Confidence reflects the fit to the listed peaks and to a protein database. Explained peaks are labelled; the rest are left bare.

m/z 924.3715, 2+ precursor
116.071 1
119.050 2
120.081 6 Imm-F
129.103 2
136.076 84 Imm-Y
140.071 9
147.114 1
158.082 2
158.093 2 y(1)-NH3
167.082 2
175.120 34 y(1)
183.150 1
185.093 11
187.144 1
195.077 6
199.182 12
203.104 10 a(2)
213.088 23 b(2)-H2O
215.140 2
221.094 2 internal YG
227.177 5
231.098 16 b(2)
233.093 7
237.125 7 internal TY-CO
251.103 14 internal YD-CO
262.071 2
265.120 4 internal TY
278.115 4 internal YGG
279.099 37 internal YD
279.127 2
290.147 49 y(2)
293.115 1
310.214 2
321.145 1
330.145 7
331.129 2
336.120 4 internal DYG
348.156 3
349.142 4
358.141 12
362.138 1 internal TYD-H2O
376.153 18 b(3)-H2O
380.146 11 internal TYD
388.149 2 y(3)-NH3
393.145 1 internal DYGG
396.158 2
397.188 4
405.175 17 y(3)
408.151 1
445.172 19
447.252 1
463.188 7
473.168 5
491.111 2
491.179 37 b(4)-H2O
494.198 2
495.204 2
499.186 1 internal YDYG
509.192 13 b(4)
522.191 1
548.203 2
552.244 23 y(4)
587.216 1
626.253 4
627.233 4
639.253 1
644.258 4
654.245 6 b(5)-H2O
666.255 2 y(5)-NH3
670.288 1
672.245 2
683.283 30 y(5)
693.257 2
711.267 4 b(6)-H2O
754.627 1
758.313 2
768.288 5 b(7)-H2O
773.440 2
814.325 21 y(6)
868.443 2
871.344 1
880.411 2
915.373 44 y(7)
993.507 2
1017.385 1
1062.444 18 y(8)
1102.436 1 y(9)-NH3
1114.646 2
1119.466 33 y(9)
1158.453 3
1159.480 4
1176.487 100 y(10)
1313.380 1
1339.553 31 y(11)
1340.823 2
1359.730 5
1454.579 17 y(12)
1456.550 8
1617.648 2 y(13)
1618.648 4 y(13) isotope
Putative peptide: ETYDYGGFTMMFDDR
Confidence in the match: near certain
PTMs: none
Calculated mass: 1846.7178 Da
Explained intensity: 78%
Backbone bonds with an ion: 13 of 14
Protein's organism: Homo sapiens
Order taken from the database: E1-T2

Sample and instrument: Organism of origin: Homo sapiens. Fragment ions were generated by HCD.